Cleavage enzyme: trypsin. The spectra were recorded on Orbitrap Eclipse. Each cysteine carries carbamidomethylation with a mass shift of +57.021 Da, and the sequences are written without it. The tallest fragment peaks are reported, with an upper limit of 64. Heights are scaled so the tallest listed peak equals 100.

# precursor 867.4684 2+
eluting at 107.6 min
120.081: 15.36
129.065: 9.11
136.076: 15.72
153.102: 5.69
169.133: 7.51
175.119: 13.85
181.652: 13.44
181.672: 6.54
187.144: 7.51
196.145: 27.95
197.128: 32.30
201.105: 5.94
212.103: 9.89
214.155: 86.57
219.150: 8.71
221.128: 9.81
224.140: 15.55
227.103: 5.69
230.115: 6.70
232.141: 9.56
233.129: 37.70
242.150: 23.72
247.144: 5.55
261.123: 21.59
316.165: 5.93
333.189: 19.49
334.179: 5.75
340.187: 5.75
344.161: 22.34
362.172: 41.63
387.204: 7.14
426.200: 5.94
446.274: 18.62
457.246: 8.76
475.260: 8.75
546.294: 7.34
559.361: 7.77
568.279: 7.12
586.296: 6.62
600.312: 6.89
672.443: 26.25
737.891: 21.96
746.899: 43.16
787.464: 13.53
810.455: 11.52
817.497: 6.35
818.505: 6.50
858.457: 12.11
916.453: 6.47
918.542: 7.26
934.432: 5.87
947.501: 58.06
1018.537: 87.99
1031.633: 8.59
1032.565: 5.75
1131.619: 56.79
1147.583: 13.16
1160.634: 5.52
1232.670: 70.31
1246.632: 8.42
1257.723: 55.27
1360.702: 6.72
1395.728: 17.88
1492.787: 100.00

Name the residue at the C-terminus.
Arginine, symbol R.

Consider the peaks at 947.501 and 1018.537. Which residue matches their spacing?
The distance between the peaks is 71.036, which fits the residue mass of alanine (A), 71.037.

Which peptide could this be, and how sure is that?
1) QIPYTLACDLLLTGR | near certain

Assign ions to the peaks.
175.119 is y1+ | 232.141 is y2+ | 333.189 is y3+ | 446.274 is y4+ | 559.361 is y5+ | 672.443 is y6+ | 787.464 is y7+ | 947.501 is y8+ | 1018.537 is y9+ | 1131.619 is y10+ | 1232.670 is y11+ | 1395.728 is y12+ | 1492.787 is y13+ | 746.899 is y13++ | 242.150 is b2+ | 316.165 is y3-NH3+ | 737.891 is y13-H2O++ | 224.140 is b2-H2O+ | 586.296 is b5-NH3+ | 214.155 is a2+ | 858.457 is precursor-H2O++ | 233.129 is internal PY-CO | 261.123 is internal PY | 344.161 is internal PYT-H2O | 362.172 is internal PYT | 475.260 is internal IPYT | 546.294 is internal PYTLA | 136.076 is immonium Y
Another precursor seems to contribute: FVSAAPEITPFALTLR, charge 2, m/z 866.99; its peaks: 247.144 is b2+ | 334.179 is b3+ | 817.497 is y7+ | 918.542 is y8+ | 1031.633 is y9+ | 1257.723 is y11+